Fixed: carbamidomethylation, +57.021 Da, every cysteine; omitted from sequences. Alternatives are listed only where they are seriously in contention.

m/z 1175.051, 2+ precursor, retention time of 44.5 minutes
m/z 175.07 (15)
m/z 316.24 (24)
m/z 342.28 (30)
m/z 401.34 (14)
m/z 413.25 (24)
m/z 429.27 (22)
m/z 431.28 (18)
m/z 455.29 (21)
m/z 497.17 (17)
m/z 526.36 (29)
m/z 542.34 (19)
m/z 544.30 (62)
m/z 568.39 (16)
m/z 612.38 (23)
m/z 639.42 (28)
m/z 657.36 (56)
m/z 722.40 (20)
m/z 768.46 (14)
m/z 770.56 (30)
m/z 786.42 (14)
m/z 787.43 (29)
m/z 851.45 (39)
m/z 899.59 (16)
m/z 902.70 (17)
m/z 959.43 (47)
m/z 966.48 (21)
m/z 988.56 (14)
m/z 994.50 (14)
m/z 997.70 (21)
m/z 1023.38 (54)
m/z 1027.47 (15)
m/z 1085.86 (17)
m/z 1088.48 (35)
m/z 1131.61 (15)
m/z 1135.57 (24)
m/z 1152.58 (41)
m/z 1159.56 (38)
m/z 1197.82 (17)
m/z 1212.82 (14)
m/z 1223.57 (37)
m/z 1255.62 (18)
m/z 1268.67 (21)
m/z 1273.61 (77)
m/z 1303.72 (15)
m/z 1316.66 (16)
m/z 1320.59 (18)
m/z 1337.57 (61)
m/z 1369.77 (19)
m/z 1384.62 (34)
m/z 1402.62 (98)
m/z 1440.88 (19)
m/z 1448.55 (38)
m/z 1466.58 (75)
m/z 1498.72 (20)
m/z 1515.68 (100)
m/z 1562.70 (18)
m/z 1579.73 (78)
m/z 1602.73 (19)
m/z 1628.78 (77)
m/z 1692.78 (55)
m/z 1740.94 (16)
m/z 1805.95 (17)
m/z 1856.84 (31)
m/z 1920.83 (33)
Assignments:
ion	m/z
y_14	1579.73
y_13	1466.58
b_5	544.30
y_12	1337.57
b_6	657.36
y_15	1692.78
y_9	1023.38
y_10	1152.58
y_7	851.45
y_11	1223.57
y_17	1920.83
b_7	770.56
b_5-H2O	526.36
b_6-H2O	639.42
b_3	316.24
y_11++	612.38
b_4	429.27
y_8	966.48
y_6	722.40
b_14	1498.72
y_14-NH3	1562.70
y_12-NH3	1320.59
y_16	1805.95
b_11	1197.82
y_1 or a_2	175.07
b_9-H2O	994.50
a_4	401.34
Peptide call: MALLDILLENAEGDEGM(+15.99)EVDR (confidence 99%)
Modifications: oxidation on M17; Intensity explained: 46%; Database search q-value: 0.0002; Observed mass: 2348.087 Da; Order not fixed by the main ion series: M1-L3, G16-R21

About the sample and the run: The protease here was trypsin. The mass spectrometer used for acquisition was Orbitrap Fusion Lumos. Low-resolution MS/MS; allow 0.5 m/z on fragment masses.